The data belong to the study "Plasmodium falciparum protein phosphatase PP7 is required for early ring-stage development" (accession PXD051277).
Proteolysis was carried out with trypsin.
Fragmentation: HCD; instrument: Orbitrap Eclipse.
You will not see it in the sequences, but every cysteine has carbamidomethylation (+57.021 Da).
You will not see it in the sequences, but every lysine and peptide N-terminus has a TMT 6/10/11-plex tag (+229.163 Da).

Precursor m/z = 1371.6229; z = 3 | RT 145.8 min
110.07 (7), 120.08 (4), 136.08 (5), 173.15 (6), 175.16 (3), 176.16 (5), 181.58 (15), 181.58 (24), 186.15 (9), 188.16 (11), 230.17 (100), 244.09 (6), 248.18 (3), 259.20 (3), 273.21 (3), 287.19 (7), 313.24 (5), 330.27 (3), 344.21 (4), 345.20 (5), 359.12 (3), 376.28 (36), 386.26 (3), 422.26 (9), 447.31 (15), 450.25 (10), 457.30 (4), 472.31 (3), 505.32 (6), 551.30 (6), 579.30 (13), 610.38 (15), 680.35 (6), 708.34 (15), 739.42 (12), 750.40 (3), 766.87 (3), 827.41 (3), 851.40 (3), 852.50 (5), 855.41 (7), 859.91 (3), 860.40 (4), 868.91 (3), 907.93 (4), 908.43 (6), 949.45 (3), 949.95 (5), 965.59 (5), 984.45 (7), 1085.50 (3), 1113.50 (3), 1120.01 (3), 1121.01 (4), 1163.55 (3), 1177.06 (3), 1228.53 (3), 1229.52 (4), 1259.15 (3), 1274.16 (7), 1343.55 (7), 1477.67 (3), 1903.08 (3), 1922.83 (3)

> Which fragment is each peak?
230.17 [tag ion], 376.28 [y1], 447.31 [y2], 610.38 [y3], 708.34 [b4], 579.30 [b3], 739.42 [y4], 450.25 [b2], 422.26 [a2], 855.41 [b5], 984.45 [b6], 287.19 [b1], 1343.55 [b9], 680.35 [a4], 551.30 [a3], 908.43 [b11^2 M+1], 136.08 [immonium Y], 852.50 [y5], 965.59 [y6], 949.95 [b12-98^2 M+1], 1229.52 [b8 M+1], 907.93 [b11^2], 120.08 [immonium F], 827.41 [a5], 359.12 [int NED], 259.20 [a1], 1228.53 [b8], 1085.50 [a7], 949.45 [b12-98^2], 1113.50 [b7]

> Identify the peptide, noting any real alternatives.
GYEEFEEDDKNT[Phospho]EET[Phospho]LEINEDLIEYAK
Confidence: confident, 99%

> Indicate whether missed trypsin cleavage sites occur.
1, C-terminal to K10.

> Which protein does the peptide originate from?
Pre-mRNA-splicing factor CWC22, putative (PF3D7_1238300, Q8I540), residues 363 to 389.

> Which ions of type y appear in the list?
y1, y2, y3, y4, y5 and y6.